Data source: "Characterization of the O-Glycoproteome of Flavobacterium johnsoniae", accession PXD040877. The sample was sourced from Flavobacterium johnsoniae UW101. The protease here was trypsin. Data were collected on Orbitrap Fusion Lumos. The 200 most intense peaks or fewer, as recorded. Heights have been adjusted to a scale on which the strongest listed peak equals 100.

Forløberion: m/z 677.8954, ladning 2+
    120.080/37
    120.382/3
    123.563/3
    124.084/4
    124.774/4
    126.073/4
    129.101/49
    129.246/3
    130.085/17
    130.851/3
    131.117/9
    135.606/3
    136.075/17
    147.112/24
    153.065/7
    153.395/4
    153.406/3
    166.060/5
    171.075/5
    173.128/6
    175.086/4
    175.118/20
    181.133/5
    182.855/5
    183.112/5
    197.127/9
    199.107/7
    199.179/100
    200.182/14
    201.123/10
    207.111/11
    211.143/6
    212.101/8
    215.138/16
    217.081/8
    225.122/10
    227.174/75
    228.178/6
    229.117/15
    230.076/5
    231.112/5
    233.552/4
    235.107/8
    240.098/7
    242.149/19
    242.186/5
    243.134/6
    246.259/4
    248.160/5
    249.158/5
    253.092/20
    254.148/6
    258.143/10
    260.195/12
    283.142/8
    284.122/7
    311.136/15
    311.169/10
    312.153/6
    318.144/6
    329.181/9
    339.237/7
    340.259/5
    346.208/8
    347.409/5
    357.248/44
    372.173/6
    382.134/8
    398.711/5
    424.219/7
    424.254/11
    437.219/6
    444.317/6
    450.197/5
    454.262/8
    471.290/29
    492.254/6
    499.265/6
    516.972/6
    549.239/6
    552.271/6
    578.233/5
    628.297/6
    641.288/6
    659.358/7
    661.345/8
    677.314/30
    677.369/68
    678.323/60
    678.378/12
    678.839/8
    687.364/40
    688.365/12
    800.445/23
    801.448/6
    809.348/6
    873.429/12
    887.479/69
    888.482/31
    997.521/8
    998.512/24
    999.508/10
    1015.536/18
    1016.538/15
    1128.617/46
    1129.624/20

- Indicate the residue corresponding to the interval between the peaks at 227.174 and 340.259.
  With a residue mass of 113.084, leucine or isoleucine (L/I) matches the gap of 113.085.

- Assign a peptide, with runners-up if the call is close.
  {"IILQSISENPLK": "99%"}

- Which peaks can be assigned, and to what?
  y1 = 147.112, y2 = 260.195, y3 = 357.248, y4 = 471.290, y6 = 687.364, y7 = 800.445, y8 = 887.479, y9 = 1015.536, y10 = 1128.617, b2 = 227.174, b3 = 340.259, y1-H2O = 129.101, y1-NH3 = 130.085, y2-H2O = 242.186, y3-H2O = 339.237, y4-NH3 = 454.262, y9-H2O = 997.521, y9-NH3 = 998.512, y9-H2O^2 = 499.265, a2 = 199.179, internal-SI-CO = 173.128, internal-SI-H2O = 183.112, internal-SI = 201.123, internal-PL = 211.143, internal-NP = 212.101, internal-SE = 217.081, internal-LQ = 242.149, internal-LQS-H2O = 311.169, internal-LQS = 329.181, a2 isotope = 200.182, b2 isotope = 228.178, y6 isotope = 688.365, y7 isotope = 801.448, y8 isotope = 888.482, y9-NH3 isotope = 999.508, y9 isotope = 1016.538, y10 isotope = 1129.624

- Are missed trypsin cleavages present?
  Missed sites: 0.